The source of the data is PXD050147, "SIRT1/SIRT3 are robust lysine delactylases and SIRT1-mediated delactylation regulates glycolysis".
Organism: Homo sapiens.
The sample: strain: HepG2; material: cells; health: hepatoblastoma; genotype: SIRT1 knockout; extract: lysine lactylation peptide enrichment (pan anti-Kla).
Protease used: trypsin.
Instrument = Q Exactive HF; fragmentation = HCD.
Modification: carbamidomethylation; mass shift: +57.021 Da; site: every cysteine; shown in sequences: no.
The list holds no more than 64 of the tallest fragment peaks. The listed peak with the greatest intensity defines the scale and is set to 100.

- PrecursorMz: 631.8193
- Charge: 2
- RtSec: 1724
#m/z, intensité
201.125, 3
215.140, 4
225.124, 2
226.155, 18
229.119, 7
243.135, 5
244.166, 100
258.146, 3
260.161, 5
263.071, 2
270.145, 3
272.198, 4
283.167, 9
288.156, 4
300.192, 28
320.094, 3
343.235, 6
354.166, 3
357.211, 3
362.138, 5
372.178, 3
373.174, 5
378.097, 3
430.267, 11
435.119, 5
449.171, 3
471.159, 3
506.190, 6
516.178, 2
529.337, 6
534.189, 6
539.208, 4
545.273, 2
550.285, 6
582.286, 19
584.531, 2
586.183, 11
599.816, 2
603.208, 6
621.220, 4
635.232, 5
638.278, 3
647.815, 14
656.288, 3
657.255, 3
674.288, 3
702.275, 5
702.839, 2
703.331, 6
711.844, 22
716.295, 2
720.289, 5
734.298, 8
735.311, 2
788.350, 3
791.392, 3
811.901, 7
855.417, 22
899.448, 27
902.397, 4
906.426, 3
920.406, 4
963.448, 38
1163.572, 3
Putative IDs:
1. VK(+72.02)GDM(+15.99)DVSVPK, 75%
Neutral mass: 1261.624 Da
Labelled peaks: 226.16 y2-H2O; 244.17 y2; 258.15 int K(+72.02)G; 263.07 int DM(+15.99); 272.20 a2; 283.17 b2-NH3; 300.19 b2; 320.09 int GDM(+15.99); 343.24 y3; 357.21 b3; 362.14 int M(+15.99)DV; 373.17 int K(+72.02)GD; 378.10 int DM(+15.99)D; 430.27 y4; 435.12 int GDM(+15.99)D; 449.17 int M(+15.99)DVS; 529.34 y5; 550.29 y10-CH4SO++; 582.29 y10++; 716.30 b6-H2O; 734.30 b6; 791.39 y7; 899.45 y9-CH4SO; 902.40 b8-H2O; 906.43 y8; 920.41 b8; 963.45 y9; 1163.57 y10